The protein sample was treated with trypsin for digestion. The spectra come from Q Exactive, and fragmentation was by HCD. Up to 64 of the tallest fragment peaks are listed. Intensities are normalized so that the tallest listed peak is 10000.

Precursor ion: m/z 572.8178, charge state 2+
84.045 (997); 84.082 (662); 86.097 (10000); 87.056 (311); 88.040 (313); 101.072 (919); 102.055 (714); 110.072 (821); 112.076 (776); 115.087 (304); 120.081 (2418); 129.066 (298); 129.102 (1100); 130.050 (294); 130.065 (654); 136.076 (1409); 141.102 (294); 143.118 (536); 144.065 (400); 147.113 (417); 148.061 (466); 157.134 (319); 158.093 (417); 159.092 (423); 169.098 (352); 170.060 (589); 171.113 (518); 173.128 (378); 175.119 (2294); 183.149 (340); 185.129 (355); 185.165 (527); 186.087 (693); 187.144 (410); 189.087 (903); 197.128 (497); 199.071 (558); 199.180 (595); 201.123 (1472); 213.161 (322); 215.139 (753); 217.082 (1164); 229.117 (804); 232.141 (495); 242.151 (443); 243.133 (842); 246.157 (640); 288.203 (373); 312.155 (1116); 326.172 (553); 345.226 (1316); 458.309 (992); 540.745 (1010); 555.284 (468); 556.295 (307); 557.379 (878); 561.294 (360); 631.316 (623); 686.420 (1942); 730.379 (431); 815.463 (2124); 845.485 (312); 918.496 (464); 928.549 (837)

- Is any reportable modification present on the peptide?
  Nope.

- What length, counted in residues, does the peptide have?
  The peptide is 10 residues long.

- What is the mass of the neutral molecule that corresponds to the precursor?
  1143.621 Da, i.e. (m/z − 1.00728) × 2.

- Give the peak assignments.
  {"immonium L/I": 86.097, "y1": 175.119, "y7": 815.463, "y6": 686.420, "int EV-CO": 201.123, "y3": 345.226, "b2": 217.082, "b3-H2O": 312.155, "immonium E-H2O": 84.045, "y4": 458.309, "a2": 189.087, "y5": 557.379, "int LE": 243.133, "y8": 928.549, "int EV": 229.117, "int TL": 215.139, "immonium E": 102.055, "b2-H2O": 199.071, "int IG-CO": 143.118, "int VI-CO": 185.165, "int IG": 171.113, "int TL-H2O": 197.128, "y1-NH3": 158.093, "int TL-CO": 187.144, "y2": 288.203, "int VI": 213.161, "a1": 88.040}

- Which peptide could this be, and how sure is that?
  DTLEEVIGLR
Certainty: 0.99